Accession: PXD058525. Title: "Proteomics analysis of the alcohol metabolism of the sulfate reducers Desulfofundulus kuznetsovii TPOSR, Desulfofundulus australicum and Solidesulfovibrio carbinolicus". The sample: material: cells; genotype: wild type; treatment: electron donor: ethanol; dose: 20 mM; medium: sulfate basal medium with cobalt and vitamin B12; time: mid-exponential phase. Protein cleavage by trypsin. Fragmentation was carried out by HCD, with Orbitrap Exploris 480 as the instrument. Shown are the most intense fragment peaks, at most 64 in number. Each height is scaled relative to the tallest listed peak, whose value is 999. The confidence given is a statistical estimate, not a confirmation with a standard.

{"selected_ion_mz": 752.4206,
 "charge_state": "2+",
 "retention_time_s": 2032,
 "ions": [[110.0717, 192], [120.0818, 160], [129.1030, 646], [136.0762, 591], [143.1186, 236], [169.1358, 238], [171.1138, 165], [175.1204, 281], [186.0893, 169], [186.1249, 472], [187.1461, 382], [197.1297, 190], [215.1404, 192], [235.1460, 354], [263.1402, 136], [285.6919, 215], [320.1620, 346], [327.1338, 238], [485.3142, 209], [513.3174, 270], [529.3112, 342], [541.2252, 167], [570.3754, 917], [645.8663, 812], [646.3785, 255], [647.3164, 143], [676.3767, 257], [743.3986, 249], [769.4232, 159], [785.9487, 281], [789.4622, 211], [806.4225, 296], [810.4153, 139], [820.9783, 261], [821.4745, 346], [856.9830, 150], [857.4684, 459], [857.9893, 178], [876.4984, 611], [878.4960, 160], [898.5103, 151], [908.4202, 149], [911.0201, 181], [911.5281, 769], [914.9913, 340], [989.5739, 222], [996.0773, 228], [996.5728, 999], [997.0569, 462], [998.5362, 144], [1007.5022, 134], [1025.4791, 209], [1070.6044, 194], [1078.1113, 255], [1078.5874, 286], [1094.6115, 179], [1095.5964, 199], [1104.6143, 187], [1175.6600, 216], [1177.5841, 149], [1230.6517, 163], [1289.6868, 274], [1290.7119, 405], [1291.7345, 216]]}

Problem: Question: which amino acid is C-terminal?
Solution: The residue is arginine (R).

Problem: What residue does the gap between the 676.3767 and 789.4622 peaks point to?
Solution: The residue mass of leucine or isoleucine (L/I) is 113.0841, which matches the gap of 113.0855.

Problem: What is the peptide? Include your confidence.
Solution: TLNADISLFPVSAR [99%]

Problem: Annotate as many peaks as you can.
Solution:
ion	m/z
y(1)	175.1204
y(5)	529.3112
y(6)	676.3767
y(7)	789.4622
y(8)	876.4984
y(9)	989.5739
y(10)	1104.6143
y(11)	1175.6600
y(12)	1289.6868
b(2)	215.1404
b(2)-H2O	197.1297
a(2)	187.1461
parent-H2O 2+	743.3986
immonium F	120.0818

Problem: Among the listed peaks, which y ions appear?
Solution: y1, y5, y6, y7, y8, y9, y10, y11 and y12.

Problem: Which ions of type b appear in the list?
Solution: b2.